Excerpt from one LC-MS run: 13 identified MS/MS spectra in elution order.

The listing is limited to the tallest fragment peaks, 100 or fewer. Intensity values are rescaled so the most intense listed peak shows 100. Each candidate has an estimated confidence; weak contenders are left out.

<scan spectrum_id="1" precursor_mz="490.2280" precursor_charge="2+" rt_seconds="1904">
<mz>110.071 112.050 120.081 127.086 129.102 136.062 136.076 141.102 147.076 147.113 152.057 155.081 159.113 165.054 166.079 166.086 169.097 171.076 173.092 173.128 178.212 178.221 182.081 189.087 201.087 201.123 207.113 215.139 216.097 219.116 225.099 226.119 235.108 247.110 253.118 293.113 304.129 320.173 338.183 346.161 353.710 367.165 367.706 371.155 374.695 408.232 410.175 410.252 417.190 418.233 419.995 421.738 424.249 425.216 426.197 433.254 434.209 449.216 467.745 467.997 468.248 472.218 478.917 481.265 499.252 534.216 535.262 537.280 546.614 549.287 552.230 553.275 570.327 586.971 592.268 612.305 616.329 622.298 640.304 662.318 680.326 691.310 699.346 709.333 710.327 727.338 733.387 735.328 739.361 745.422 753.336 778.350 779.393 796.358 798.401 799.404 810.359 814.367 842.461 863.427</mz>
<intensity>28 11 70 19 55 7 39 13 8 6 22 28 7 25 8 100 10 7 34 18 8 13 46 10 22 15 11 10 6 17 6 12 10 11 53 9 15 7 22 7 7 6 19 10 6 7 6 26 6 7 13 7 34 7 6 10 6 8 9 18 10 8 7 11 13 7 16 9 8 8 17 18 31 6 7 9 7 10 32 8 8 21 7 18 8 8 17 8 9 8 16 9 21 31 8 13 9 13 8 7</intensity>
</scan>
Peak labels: 110.071 [imm H] | 120.081 [imm F] | 166.086 [y1+] | 173.128 [a2+] | 201.123 [b2+] | 235.108 [y2-H2O+] | 253.118 [y2+] | 320.173 [b3-H2O+] | 338.183 [b3+] | 425.216 [b4+] | 535.262 [b5-H2O+] | 553.275 [b5+] | 622.298 [b6-H2O+] | 640.304 [b6+] | 699.346 [a7+] | 709.333 [b7-H2O+] | 727.338 [b7+] | 796.358 [b8-H2O+] | 814.367 [b8+]
Putative IDs:
- SIHSQSSSF (confident)
Molecular formula: C41H62N12O16
Precursor error: +0.8 ppm
Matched intensity: 31%
Neutral mass: 978.441 Da

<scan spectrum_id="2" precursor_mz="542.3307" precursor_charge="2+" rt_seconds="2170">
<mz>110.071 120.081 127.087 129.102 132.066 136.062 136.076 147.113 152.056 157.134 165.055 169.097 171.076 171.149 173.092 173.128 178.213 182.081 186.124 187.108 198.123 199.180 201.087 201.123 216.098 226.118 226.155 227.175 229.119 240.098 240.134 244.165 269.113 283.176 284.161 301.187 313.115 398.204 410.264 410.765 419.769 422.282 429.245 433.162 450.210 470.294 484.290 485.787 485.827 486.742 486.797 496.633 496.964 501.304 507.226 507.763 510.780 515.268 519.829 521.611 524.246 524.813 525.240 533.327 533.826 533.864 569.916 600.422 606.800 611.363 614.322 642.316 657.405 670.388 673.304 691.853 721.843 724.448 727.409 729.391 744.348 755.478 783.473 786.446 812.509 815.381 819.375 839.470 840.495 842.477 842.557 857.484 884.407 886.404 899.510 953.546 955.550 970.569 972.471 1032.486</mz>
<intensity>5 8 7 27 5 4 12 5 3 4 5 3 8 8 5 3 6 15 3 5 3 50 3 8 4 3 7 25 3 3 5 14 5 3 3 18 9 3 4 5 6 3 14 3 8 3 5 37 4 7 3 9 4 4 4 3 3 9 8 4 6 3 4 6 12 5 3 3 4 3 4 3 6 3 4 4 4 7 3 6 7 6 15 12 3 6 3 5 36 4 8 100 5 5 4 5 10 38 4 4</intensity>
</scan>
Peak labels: 129.102 [y1-H2O+] | 147.113 [y1+] | 173.092 [internal-AE-CO] | 173.128 [internal-SL-CO] | 199.180 [a2+] | 201.087 [internal-AE] | 201.123 [internal-SL] | 226.155 [y2-H2O+] | 227.175 [b2+] | 244.165 [y2+] | 283.176 [b5-H2O++] | 284.161 [y3-NH3+] | 301.187 [y3+] | 429.245 [y8++] | 485.787 [y9++] | 501.304 [y5+] | 533.327 [precursor-H2O++] | 657.405 [y6+] | 670.388 [b6+] | 755.478 [a7+] | 783.473 [b7+] | 786.446 [y7+] | 839.470 [y8-H2O+] | 840.495 [b8+] | 857.484 [y8+] | 953.546 [y9-NH3+] | 970.569 [y9+]
Putative IDs:
- ILAERSLGPK (confident)
Molecular formula: C48H86N14O14
Precursor error: +1.9 ppm
Matched intensity: 55%
Neutral mass: 1082.647 Da

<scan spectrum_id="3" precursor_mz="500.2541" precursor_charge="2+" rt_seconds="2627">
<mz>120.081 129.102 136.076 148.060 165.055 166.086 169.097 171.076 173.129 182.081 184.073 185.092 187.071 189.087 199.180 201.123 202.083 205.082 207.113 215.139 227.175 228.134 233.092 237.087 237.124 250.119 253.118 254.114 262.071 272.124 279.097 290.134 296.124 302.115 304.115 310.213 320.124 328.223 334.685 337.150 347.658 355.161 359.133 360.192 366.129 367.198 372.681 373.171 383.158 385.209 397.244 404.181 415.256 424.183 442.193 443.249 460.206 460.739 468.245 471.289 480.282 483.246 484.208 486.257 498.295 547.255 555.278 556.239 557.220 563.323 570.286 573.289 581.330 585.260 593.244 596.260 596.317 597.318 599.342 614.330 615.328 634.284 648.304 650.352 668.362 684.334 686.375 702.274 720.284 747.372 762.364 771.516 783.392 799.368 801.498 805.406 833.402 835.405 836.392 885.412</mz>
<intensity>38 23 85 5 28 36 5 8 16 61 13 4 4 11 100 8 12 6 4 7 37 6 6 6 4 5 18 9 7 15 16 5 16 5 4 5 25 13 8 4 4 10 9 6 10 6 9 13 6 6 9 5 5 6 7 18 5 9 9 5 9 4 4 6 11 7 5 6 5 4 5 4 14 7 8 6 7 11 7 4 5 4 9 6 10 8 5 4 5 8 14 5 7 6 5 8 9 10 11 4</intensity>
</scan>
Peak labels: 136.076 [imm Y] | 182.081 [y1+] | 199.180 [a2+] | 227.175 [b2+] | 272.124 [internal-TST-H2O] | 279.097 [y2-NH3+] | 290.134 [internal-TST] | 296.124 [y2+] | 310.213 [b3-H2O+] | 328.223 [b3+] | 366.129 [y3-NH3+] | 383.158 [y3+] | 397.244 [b4-H2O+] | 404.181 [internal-TTSN] | 415.256 [b4+] | 484.208 [y4+] | 498.295 [b5-H2O+] | 585.260 [y5+] | 599.342 [b6-H2O+] | 686.375 [b7-H2O+]
Putative IDs:
- IITSTTSNY (confident)
Molecular formula: C43H70N10O17
Precursor error: +1.6 ppm
Matched intensity: 37%
Neutral mass: 998.494 Da

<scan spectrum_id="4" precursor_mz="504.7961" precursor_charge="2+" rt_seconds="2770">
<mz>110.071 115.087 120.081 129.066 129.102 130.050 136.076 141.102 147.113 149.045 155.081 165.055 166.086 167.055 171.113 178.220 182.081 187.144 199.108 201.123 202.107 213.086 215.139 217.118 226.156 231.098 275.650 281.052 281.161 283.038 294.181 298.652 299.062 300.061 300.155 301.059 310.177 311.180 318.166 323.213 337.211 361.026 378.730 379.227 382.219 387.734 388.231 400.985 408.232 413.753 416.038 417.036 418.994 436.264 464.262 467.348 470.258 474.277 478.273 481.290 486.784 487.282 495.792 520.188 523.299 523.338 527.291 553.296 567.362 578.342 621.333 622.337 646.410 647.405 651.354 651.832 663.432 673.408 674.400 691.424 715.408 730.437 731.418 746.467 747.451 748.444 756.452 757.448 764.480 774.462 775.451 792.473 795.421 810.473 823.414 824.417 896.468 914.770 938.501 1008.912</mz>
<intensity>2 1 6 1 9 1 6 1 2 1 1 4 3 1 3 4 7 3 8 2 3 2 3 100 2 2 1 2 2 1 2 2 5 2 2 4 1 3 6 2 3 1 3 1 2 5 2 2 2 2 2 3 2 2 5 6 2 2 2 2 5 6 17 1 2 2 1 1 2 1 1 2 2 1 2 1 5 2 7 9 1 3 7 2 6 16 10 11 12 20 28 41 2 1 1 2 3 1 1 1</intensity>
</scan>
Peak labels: 187.144 [internal-LT-CO] | 199.108 [y2-H2O+] | 215.139 [internal-LT] | 217.118 [y2+] | 281.161 [b5-NH3++] | 300.155 [y3-H2O+] | 318.166 [y3+] | 337.211 [b6-H2O++] | 382.219 [b3+] | 387.734 [b7-H2O++] | 388.231 [b7-NH3++] | 436.264 [b8-H2O++] | 464.262 [b4-NH3+] | 481.290 [b4+] | 495.792 [precursor-H2O++] | 578.342 [b5+] | 663.432 [a6+] | 673.408 [b6-H2O+] | 674.400 [b6-NH3+] | 691.424 [b6+] | 764.480 [a7+] | 774.462 [b7-H2O+] | 775.451 [b7-NH3+] | 792.473 [b7+]
Putative IDs:
- QPRVPLTPT (confident)
Molecular formula: C45H77N13O13
Precursor error: +1.3 ppm
Matched intensity: 57%
Neutral mass: 1007.578 Da

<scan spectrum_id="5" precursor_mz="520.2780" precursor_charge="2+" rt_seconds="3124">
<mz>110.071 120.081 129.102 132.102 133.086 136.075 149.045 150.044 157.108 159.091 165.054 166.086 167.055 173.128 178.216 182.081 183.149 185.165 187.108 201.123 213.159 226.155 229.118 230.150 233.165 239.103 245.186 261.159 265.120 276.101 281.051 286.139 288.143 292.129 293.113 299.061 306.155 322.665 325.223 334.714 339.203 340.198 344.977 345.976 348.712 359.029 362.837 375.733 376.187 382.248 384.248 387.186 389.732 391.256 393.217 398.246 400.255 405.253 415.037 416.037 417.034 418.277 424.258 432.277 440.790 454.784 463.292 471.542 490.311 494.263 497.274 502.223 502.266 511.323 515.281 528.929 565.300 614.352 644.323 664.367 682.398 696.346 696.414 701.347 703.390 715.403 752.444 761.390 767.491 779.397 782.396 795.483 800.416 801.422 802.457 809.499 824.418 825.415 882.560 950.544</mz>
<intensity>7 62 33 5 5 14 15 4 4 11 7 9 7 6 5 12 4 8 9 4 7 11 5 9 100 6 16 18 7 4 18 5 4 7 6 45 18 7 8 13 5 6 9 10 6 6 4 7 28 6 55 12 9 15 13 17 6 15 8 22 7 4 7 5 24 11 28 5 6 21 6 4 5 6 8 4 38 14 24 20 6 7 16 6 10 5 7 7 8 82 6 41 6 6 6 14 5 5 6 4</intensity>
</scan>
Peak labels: 120.081 [imm F] | 201.123 [y2-CH4SO+] | 233.165 [a2+] | 261.159 [b2+] | 265.120 [y2+] | 286.139 [internal-DVA] | 376.187 [b3+] | 387.186 [internal-DVAT] | 393.217 [y3+] | 400.255 [internal-VATK] | 494.263 [y4+] | 565.300 [y5+] | 664.367 [y6+] | 761.390 [y7-H2O+] | 779.397 [y7+]
Putative IDs:
- FIDVATKVM[+15.9949] (confident)
Molecular formula: C47H78N10O14S
Precursor error: -0.5 ppm
Matched intensity: 32%
Neutral mass: 1038.541 Da

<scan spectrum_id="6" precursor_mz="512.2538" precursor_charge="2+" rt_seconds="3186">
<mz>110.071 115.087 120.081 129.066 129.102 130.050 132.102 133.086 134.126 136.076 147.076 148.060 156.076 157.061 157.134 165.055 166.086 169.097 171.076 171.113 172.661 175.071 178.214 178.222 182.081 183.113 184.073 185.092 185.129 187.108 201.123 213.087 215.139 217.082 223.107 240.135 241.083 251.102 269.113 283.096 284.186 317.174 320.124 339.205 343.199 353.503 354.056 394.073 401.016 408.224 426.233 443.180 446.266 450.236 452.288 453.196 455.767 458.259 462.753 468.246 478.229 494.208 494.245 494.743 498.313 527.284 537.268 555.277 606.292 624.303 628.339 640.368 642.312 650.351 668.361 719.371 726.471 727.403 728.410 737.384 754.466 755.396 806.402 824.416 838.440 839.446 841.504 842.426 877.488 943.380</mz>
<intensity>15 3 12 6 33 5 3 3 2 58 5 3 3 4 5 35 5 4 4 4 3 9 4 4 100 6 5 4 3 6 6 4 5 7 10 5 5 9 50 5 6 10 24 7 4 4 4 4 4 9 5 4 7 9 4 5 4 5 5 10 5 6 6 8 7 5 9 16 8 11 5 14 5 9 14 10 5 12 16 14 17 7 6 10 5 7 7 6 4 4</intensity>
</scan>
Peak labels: 136.076 [imm Y] | 182.081 [y1+] | 183.113 [a2+] | 251.102 [y2-H2O+] | 269.113 [y2+] | 339.205 [b3+] | 450.236 [b4-H2O+] | 458.259 [internal-KESL] | 468.246 [b4+] | 527.284 [a5+] | 537.268 [b5-H2O+] | 555.277 [b5+] | 640.368 [a6+] | 650.351 [b6-H2O+] | 668.361 [b6+] | 727.403 [a7+] | 737.384 [b7-H2O+] | 755.396 [b7+] | 824.416 [b8-H2O+] | 842.426 [b8+]
Putative IDs:
- [-17.0265]-QVKESLSSY (confident)
Molecular formula: C45H70N10O17
Precursor error: +1.0 ppm
Matched intensity: 43%
Neutral mass: 1022.493 Da

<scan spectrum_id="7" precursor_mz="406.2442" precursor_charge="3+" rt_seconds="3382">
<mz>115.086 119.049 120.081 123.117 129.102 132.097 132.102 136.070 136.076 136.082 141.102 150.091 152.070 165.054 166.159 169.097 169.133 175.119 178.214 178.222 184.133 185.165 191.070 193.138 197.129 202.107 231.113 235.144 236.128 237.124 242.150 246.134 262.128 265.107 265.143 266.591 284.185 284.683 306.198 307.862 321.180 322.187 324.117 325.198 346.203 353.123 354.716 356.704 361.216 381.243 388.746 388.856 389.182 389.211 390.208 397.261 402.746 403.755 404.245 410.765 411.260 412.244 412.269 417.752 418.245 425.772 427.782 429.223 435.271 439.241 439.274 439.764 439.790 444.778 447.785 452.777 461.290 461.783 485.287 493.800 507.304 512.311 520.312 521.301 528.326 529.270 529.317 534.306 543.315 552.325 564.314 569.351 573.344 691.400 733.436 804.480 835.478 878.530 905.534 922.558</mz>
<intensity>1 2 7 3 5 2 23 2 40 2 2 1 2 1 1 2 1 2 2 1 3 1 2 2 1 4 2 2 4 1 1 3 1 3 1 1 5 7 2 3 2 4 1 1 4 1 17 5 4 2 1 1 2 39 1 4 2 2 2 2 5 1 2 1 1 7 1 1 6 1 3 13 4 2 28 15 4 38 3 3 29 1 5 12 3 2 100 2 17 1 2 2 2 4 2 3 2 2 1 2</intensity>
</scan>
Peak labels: 132.102 [y1+] | 136.076 [imm Y] | 141.102 [a2+] | 169.097 [b2+] | 325.198 [b3+] | 346.203 [b6-NH3++] | 354.716 [b6++] | 402.746 [b7-NH3++] | 411.260 [b7++] | 439.241 [b4+] | 452.777 [b8-H2O++] | 461.783 [b8++] | 534.306 [internal-RLTY] | 543.315 [b9++] | 552.325 [b5+] | 573.344 [y9++] | 691.400 [b6-NH3+] | 804.480 [b7-NH3+] | 905.534 [b8-NH3+] | 922.558 [b8+]
Putative IDs:
- APRNLRLTYL (confident)
Molecular formula: C55H93N17O14
Precursor error: +1.6 ppm
Matched intensity: 31%
Neutral mass: 1215.711 Da

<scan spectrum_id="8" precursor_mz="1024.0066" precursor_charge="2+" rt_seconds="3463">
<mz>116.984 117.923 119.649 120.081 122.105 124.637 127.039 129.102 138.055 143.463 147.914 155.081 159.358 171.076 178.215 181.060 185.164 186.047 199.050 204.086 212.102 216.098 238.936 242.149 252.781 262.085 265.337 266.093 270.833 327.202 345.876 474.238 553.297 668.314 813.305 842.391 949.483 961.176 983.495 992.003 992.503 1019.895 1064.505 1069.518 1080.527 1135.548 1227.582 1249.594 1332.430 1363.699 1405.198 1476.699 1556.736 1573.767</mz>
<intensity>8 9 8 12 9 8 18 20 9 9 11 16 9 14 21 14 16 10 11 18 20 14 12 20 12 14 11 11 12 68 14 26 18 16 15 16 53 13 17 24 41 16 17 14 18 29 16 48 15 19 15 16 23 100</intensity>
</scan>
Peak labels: 120.081 [imm F] | 185.164 [a2+] | 212.102 [internal-PN] | 216.098 [y2-H2O+] | 242.149 [internal-IQ] | 262.085 [internal-NM[+15.9949]] | 327.202 [b3+] | 474.238 [b4+] | 842.391 [b15-NH3++] | 949.483 [y8+] | 983.495 [b9+] | 992.003 [precursor-CH4SO++] | 992.503 [precursor-CH4SO++ iso1] | 1064.505 [y9+] | 1135.548 [y10+] | 1249.594 [y11+] | 1556.736 [y14-NH3+] | 1573.767 [y14+]
Putative IDs:
- VLNM[+15.9949]PNLNADQRNGFIQS (probable)
Molecular formula: C86H139N27O29S
Precursor error: +1.6 ppm
Matched intensity: 53%
Neutral mass: 2045.999 Da

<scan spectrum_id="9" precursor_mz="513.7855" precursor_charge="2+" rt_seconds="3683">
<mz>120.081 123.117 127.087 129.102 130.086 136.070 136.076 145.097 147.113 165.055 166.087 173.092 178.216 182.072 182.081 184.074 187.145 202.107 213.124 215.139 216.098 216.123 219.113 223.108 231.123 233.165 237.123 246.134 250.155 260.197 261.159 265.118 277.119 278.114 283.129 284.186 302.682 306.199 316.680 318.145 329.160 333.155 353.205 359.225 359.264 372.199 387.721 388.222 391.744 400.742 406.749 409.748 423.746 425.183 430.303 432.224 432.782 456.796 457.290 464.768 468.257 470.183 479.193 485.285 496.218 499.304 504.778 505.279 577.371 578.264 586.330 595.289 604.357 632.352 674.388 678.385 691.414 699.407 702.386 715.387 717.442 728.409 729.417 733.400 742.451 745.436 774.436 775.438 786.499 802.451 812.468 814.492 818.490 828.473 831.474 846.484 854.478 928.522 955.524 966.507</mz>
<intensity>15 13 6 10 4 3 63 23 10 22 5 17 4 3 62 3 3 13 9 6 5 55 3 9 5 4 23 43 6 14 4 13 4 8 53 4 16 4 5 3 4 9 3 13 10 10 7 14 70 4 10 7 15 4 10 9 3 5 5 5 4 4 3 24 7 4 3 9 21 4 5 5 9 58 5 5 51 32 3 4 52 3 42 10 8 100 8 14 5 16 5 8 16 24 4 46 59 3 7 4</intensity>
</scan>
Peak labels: 120.081 [imm F] | 129.102 [y1-H2O+] | 130.086 [y1-NH3+] | 136.076 [imm Y] | 145.097 [a2+] | 147.113 [y1+] | 173.092 [b2+] | 260.197 [y2+] | 318.145 [b3-H2O+] | 333.155 [internal-NFA] | 359.264 [y3+] | 425.183 [internal-YNF] | 430.303 [y4+] | 432.224 [internal-NFAV] | 496.218 [internal-YNFA] | 504.778 [precursor-H2O++] | 577.371 [y5+] | 674.388 [y6-NH3+] | 691.414 [y6+] | 854.478 [y7+] | 955.524 [y8+]
Putative IDs:
- ATYNFAVLK (confident)
Molecular formula: C49H75N11O13
Precursor error: +1.8 ppm
Matched intensity: 24%
Neutral mass: 1025.556 Da

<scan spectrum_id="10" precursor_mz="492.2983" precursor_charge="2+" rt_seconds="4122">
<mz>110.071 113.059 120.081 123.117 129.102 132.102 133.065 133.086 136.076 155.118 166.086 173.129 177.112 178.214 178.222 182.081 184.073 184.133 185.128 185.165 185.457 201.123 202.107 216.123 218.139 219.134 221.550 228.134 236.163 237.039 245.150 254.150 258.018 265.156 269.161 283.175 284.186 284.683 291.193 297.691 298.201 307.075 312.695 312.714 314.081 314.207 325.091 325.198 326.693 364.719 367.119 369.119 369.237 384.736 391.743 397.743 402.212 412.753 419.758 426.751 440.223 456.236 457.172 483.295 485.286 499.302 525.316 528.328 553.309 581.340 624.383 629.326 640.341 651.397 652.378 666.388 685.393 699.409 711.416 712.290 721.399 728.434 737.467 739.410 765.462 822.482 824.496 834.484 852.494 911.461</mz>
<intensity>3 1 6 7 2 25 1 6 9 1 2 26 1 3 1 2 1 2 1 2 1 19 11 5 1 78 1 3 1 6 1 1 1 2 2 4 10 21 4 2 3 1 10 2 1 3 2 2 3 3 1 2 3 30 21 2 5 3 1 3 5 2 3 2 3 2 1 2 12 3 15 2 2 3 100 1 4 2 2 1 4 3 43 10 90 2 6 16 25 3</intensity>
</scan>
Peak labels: 132.102 [y1+] | 201.123 [y2-H2O+] | 219.134 [y2+] | 314.207 [y3-H2O+] | 325.198 [b3+] | 326.693 [b6++] | 426.751 [b8++] | 440.223 [b4+] | 483.295 [precursor-H2O++] | 525.316 [a5+] | 553.309 [b5+] | 581.340 [internal-PRDLV] | 624.383 [a6+] | 652.378 [b6+] | 737.467 [a7+] | 765.462 [b7+] | 824.496 [a8+] | 834.484 [b8-H2O+] | 852.494 [b8+]
Putative IDs:
- APRDLVISI (confident)
Molecular formula: C44H78N12O13
Precursor error: +0.9 ppm
Matched intensity: 60%
Neutral mass: 982.582 Da

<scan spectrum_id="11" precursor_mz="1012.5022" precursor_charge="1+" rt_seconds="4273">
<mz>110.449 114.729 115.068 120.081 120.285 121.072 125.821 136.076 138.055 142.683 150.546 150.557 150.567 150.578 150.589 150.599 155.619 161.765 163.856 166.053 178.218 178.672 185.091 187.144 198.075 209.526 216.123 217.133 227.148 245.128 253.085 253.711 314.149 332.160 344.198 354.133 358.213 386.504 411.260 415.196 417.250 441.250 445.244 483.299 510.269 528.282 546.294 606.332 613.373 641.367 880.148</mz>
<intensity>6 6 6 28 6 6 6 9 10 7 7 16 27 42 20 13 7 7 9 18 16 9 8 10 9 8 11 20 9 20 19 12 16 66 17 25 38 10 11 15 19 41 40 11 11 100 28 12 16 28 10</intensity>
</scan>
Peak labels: 120.081 [imm F] | 166.053 [y1+] | 185.091 [b2+] | 253.085 [y2+] | 332.160 [b3+] | 354.133 [y3+] | 358.213 [internal-PFL] | 417.250 [a4+] | 445.244 [b4+] | 528.282 [b5-H2O+] | 546.294 [b5+] | 641.367 [b6-H2O+]
Putative IDs:
- SPFLTITSM[+15.9949] (confident)
Molecular formula: C45H73N9O15S
Precursor error: +0.2 ppm
Matched intensity: 45%
Neutral mass: 1011.495 Da

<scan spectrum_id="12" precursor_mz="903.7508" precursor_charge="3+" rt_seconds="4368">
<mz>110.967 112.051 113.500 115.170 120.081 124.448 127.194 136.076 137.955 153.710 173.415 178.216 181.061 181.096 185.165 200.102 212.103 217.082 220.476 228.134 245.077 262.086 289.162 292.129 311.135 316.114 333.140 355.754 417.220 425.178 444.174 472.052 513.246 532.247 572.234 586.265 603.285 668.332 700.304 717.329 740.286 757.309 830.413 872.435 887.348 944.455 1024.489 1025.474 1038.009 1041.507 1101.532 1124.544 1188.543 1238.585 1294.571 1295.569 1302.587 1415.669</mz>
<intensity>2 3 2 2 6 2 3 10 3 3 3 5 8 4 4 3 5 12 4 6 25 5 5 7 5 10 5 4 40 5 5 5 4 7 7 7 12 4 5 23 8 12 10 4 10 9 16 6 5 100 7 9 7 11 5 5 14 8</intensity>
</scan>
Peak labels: 120.081 [imm F] | 136.076 [imm Y] | 200.102 [internal-AQ] | 212.103 [internal-PN] | 217.082 [a2+] | 228.134 [internal-QV] | 245.077 [b2+] | 262.086 [internal-NM[+15.9949]] | 289.162 [y2+] | 292.129 [internal-YQ] | 316.114 [b3+] | 417.220 [y3+] | 444.174 [b4+] | 532.247 [y4+] | 572.234 [b5+] | 603.285 [y5+] | 700.304 [y6-NH3+] | 717.329 [y6+] | 740.286 [b7-NH3+] | 757.309 [b7+] | 830.413 [y7+] | 887.348 [b8-NH3+] | 944.455 [y8+] | 1024.489 [y9-NH3+] | 1041.507 [y9+] | 1124.544 [y10-CH4SO+] | 1188.543 [y10+] | 1238.585 [y11-CH4SO+] | 1294.571 [b11+] | 1295.569 [b11+ iso1] | 1302.587 [y11+] | 1415.669 [y12+]
Putative IDs:
- DEAQQNAFYQVLNM[+15.9949]PNLNADQRN (confident)
Molecular formula: C113H173N35O41S
Precursor error: +2.1 ppm
Matched intensity: 80%
Neutral mass: 2708.231 Da

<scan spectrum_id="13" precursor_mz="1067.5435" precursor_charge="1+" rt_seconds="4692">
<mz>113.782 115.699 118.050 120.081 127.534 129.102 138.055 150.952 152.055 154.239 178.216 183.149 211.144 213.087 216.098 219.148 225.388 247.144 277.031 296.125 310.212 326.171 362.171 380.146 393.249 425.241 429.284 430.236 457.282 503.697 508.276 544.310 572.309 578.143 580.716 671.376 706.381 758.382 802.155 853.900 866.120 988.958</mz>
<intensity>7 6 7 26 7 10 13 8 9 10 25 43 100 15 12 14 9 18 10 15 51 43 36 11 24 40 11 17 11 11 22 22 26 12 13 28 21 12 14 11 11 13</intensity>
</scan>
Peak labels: 120.081 [imm F] | 219.148 [a2+] | 247.144 [b2+] | 296.125 [y2+] | 310.212 [internal-PLV] | 326.171 [internal-DPL] | 362.171 [b3+] | 425.241 [internal-VDPL] | 544.310 [a5+] | 572.309 [b5+] | 671.376 [b6+] | 706.381 [y6+]
Putative IDs:
- FVDPLVTNY (confident)
Molecular formula: C51H74N10O15
Precursor error: +2.5 ppm
Matched intensity: 41%
Neutral mass: 1066.536 Da

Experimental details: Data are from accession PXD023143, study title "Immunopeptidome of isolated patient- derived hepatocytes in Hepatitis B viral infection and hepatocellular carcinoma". This sample is of Homo sapiens origin. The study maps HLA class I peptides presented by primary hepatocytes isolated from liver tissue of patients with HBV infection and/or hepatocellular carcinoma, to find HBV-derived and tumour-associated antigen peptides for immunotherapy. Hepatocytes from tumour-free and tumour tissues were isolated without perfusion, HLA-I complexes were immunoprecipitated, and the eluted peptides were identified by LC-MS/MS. Recorded for this sample: extract: HLA-I bound peptides (immunoprecipitation). The peptides were analyzed without enzymatic digestion. Recorded with HCD fragmentation (instrument: Orbitrap Fusion Lumos).